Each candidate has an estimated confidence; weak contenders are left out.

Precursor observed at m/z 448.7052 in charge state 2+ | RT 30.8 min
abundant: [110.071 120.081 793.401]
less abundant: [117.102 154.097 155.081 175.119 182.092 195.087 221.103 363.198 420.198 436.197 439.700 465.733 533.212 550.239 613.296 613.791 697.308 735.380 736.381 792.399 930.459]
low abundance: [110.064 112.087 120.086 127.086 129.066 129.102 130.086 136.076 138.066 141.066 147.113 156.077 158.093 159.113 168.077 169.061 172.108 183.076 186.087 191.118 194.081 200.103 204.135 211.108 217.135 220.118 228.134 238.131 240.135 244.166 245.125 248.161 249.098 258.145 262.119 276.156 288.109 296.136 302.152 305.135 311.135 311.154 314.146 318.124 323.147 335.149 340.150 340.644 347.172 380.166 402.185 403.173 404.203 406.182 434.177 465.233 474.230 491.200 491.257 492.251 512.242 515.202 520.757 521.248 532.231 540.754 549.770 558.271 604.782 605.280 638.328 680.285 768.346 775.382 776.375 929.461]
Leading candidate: QAFNTC[Carbamidomethyl]R (confidence 0.99)
Mods: carbamidomethylation on C6
Monoisotopic mass: 895.3970 Da
Mass error: -1.3 ppm
Intensity explained: 27%
Bonds covered: 6 of 6
Precursor neutral mass: 895.396 Da
Order not shown by the fragments: none
Fragment matches:
imm R-17	112.087
imm F	120.081
y1-17	158.093
a2	172.108
y1	175.119
b2-18	182.092
b2-17	183.076
b2	200.103
y2-17	318.124
y2	335.149
y5-18(2+)	340.150
y5-17(2+)	340.644
b3	347.172
y3	436.197
precursor-18(2+)	439.700
y4-18	532.231
y4-17	533.212
y4	550.239
y5-17	680.285
y5	697.308
y6	768.346
Likely interfering peptide: VQGQHGPFQSTR (3+), giving b2 228.134, y3 363.198, y4 491.257, y5 638.328, y6 735.380, y7 792.399, y8 929.461

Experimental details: Sample details: organism: Brassica napus; material: rapeseed protein isolate; extract: alkaline extraction, acid precipitation, soluble at pH 7.2, ultrafiltration 3 kDa. enzyme=trypsin. Tandem mass spectra were obtained on Orbitrap Exploris 480 by means of HCD fragmentation.